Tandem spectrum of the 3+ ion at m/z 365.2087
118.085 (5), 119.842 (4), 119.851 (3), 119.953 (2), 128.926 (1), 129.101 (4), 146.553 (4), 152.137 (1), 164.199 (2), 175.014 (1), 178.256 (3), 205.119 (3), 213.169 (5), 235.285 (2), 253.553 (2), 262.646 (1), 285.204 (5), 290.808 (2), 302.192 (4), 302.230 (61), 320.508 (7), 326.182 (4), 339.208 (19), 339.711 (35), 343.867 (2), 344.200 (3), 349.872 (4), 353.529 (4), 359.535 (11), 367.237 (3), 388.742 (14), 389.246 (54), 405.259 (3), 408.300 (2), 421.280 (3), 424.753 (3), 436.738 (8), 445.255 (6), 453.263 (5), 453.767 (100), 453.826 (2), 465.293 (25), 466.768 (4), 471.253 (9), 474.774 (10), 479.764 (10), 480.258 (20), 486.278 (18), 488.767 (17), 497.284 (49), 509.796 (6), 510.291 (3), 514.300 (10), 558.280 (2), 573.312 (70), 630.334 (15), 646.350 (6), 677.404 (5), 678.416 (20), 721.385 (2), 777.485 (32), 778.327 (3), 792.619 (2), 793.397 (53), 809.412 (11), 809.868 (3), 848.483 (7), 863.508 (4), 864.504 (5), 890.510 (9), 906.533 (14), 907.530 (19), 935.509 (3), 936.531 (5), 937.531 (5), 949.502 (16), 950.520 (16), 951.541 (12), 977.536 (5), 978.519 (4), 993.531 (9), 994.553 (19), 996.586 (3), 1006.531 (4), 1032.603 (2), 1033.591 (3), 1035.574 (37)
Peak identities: {"y1+": 118.085, "y2+": 205.119, "b2+": 285.204, "c2+": 302.230, "c5++": 339.711, "precursor-NH3+++": 359.535, "c6++": 389.246, "b7-NH3++": 436.738, "b7++": 445.255, "c7++": 453.767, "c3+": 465.293, "b8-H2O++": 479.764, "b8-NH3++": 480.258, "b8++": 488.767, "c8++": 497.284, "z5+": 573.312, "z6+": 630.334, "y6+": 646.350, "c5-H+": 677.404, "c5+": 678.416, "c6+": 777.485, "z7+": 793.397, "y7+": 809.412, "c7+": 906.533, "z8+": 949.502}
Suggested sequence: KRYGRVESV (99%)
Modified residues: none | Backbone bonds with an ion: 8 of 8 | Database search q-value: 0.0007 | From protein: Msx2-interacting protein (SPEN, Q96T58) | Residues: 27-35 | Residues whose order the peaks leave open: none

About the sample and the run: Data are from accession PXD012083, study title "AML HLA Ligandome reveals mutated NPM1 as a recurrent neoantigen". Species of origin: Homo sapiens. Recorded for this sample: clinical group: acute myeloid leukemia; extract: HLA-bound peptides (immunoprecipitation). A protease was not used on the sample before the peptides were measured. The fragmentation method was EThcD.